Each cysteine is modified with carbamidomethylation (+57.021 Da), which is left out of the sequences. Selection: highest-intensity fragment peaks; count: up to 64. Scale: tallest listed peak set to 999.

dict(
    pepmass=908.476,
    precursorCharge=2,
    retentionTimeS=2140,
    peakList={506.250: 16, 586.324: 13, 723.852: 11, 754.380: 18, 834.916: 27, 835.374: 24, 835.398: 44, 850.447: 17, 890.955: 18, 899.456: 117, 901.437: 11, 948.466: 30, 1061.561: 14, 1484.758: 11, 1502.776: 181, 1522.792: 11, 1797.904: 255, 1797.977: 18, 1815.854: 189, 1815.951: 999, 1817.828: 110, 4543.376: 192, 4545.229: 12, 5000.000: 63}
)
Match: QFQHTLLLTNNETEK
Conf.: 90%
Alternatives: n/a
Molecular formula: C79H126N22O27
Theoretical neutral mass: 1814.9163 Da
Share of listed intensity explained: 11%
Cleavages seen: 5 of 14
Residues the ladder does not order: Q1-L6, T9-N11, E12-E14
What each peak is:
506.250,y4
835.374,y7
835.398,b14²⁺
850.447,b7-H2O
899.456,prec-H2O²⁺
948.466,y8
1061.561,y9
1522.792,b13-H2O

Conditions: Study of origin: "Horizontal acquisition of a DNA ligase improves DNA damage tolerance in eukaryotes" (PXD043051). Material from Adineta vaga was analysed. Conditions of this sample: material: whole animal soluble protein extract. Protease used: trypsin. The measurements were made on timsTOF Pro.